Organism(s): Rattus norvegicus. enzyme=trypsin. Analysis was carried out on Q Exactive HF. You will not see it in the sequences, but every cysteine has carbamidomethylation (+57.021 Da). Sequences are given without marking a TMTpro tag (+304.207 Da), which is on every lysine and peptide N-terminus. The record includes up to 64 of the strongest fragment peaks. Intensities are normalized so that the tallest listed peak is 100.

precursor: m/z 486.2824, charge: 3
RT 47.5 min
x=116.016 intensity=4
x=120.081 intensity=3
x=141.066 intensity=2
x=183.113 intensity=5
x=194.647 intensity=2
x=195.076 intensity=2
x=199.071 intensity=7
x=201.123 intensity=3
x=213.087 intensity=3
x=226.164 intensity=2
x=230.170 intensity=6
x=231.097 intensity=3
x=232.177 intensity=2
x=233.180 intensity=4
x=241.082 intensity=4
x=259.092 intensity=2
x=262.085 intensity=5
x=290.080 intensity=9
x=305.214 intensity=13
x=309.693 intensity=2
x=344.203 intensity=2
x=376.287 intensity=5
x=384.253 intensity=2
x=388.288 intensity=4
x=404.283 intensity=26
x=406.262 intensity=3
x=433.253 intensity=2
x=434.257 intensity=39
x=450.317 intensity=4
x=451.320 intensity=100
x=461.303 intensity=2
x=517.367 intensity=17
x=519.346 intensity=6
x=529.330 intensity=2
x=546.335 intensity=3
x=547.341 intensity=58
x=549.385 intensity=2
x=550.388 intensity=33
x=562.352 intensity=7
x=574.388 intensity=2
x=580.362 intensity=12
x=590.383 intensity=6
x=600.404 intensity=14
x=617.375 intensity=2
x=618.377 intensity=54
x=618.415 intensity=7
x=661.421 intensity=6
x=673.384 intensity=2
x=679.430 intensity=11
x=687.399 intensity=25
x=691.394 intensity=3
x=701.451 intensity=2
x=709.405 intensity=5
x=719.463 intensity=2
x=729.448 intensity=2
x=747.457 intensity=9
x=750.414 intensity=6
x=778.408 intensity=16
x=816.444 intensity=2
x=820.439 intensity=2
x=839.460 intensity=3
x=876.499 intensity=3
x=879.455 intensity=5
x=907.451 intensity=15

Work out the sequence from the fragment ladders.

The precursor sits at m/z 486.2824 with charge 3+, so the neutral mass is 1455.825 Da.

y series | from C-terminus | start H2O + H+ (19.018):
y1 451.320: +432.302 = K(+304.21)
y2 550.388: +99.068 = V
y3 679.430: +129.042 = E
y4 839.460: +160.030 = C(+57.02)
Step from the last y ion to MH+: 617.37 = a stretch that the mass alone does not identify

Reading from the N-terminal end, the b series starts at a proton (1.007):
b1 434.257: +433.250 = E with the terminal +304.21
b2 547.341: +113.084 = L/I
b3 618.377: +71.036 = A
b4 778.408: +160.031 = C(+57.02)
b5 907.451: +129.043 = E
Mass difference, last b ion to MH+ minus H2O: 531.37 = a gap that could be K(+304.21) + V

This spectrum was matched to ELACEVK, which has a computed mass of 1455.825 Da. The mass differences alone cannot distinguish L from I.

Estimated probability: 99%
Ions assigned: y1 451.320, y1^2+ 226.164, y2 550.388, y3 679.430, y4 839.460, b1 434.257, b2 547.341, b3 618.377, b4 778.408, b5 907.451, y3-18 661.421, b2-18 529.330, a1 406.262, a2 519.346, a3 590.383, a4 750.414, a5 879.455, internal CE-28 262.085, internal CE 290.080, intact tag 305.214